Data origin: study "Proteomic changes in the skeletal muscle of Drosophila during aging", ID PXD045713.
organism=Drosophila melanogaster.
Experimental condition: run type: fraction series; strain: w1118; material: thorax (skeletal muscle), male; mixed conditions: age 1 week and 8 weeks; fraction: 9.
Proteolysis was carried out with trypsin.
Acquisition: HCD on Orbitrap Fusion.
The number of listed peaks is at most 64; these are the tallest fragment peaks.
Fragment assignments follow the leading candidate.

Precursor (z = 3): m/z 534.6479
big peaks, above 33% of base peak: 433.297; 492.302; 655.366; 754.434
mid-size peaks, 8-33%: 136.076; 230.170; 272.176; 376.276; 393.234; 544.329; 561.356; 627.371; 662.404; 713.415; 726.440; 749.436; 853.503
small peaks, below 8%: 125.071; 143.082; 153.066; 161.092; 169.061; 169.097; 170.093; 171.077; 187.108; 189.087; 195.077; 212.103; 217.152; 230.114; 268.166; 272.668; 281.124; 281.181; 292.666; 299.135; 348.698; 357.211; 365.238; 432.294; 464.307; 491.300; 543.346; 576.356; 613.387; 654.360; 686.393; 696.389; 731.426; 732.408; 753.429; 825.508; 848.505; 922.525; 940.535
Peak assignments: 136.08 is imm. Y; 161.09 is int ST-28; 169.10 is int VS-18; 171.08 is int ST-18; 187.11 is int VS; 189.09 is int ST; 212.10 is int TQ-18; 217.15 is y_2(2+); 230.11 is int TQ; 230.17 is intact tag; 272.67 is y_3-17(2+); 281.18 is y_3(2+); 365.24 is a_1; 376.28 is y_1; 393.23 is b_1; 433.30 is y_2; 464.31 is a_2; 492.30 is b_2; 543.35 is y_3-18; 544.33 is y_3-17; 561.36 is y_3; 627.37 is a_3; 655.37 is b_3; 662.40 is y_4; 726.44 is a_4; 731.43 is y_5-18; 732.41 is y_5-17; 749.44 is y_5; 754.43 is b_4; 825.51 is a_5; 848.51 is y_6; 853.50 is b_5; 922.53 is b_6-18; 940.54 is b_6
Plausible peptides:
1. (tmt)-YVYVVSTQGK(tmt) (confidence 99%)
Modifications: a TMT 6/10/11-plex tag on the N-terminus and a TMT 6/10/11-plex tag on K10
Elemental formula: C69[13C]8H122N14[15N]2O20
Monoisotopic mass: 1600.9230 Da
Precursor mass error: -0.7 ppm
Intensity explained: 90%
Bonds covered: 9 of 9
Observed mass: 1600.922 Da